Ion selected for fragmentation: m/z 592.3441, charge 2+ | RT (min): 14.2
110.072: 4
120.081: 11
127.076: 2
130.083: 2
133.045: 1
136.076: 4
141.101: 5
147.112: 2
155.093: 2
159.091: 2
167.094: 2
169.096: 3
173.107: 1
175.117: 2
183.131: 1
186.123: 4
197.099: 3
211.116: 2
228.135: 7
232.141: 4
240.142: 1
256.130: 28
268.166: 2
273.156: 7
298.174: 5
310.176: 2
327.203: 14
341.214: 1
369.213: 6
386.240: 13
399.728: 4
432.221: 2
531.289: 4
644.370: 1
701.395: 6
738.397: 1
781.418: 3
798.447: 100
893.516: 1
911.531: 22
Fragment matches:
175.117  y(1) +R
232.141  y(2) +G
432.221  y(4) +AE
531.289  y(5) +V
644.370  y(6) +I
701.395  y(7) +G
798.447  y(8) +P
399.728  y(8)++
911.531  y(9) +L
273.156  b(2) +SK[Carbamidomethyl]
386.240  b(3) +L
327.203  b(6)++ +PGI
781.418  y(8)-NH3
893.516  y(9)-H2O
256.130  b(2)-NH3
369.213  b(3)-NH3
268.166  LPG internal
Call: SK[Carbamidomethyl]LPGIVAEGR [0.40]; [Carbamidomethyl]-SKLPGIVAEGR [0.30]
Measured neutral mass: 1182.674 Da

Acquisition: Origin (species): Homo sapiens. The sample: material: amniotic fluid. Protease used: trypsin. Data acquired on Orbitrap Exploris 480.